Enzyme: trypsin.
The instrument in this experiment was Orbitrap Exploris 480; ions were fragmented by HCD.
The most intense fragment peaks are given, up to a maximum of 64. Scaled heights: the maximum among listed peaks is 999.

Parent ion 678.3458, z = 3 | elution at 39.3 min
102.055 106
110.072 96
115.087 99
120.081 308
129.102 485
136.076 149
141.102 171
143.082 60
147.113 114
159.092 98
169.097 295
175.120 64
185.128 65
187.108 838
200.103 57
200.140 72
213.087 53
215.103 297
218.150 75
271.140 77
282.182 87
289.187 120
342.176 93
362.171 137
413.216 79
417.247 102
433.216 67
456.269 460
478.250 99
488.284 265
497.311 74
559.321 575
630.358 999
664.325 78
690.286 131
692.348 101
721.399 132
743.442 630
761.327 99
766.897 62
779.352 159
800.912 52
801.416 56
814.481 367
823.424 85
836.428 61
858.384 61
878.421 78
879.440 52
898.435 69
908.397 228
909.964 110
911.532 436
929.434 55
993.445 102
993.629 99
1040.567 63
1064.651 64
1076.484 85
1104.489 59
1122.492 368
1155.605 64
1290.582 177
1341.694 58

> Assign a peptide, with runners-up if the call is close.
- DVFAKMWDEPALAAAQAAK 99%

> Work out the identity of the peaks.
102.055,imm. E
115.087,AA-CO internal
120.081,imm. F
129.102,y1-H2O
141.102,PA-CO internal
143.082,AA internal
147.113,y1
159.092,imm. W
169.097,PA internal
185.128,AL internal
187.108,a2
200.103,AQ internal
200.140,y2-H2O
215.103,b2
218.150,y2
271.140,AAQ internal
282.182,PAL internal
289.187,y3
342.176,AAAQ internal
362.171,b3
417.247,y4
456.269,y10 2+
478.250,FAKM internal
488.284,y5
559.321,y6
630.358,y7
692.348,b6
743.442,y8
800.912,y15 2+
801.416,y15 2+ isotope
814.481,y9
836.428,y16 2+
878.421,b7
909.964,y17 2+
911.532,y10
993.445,b8
1040.567,y11
1104.489,b9-H2O
1122.492,b9
1155.605,y12
1290.582,b11
1341.694,y13

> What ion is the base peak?
That's y7 at m/z 630.358, in other words the last 7 residues (AAAQAAK), charge 1+.

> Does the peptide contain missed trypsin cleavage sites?
Uncut after K5; total 1.

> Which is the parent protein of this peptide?
Aspartyl/glutamyl-tRNA(Asn/Gln) amidotransferase subunit B (gatB, B2UMA7), residues 401 to 419.

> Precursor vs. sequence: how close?
From the calculated m/z, 678.3435, an error of +3.3 ppm follows.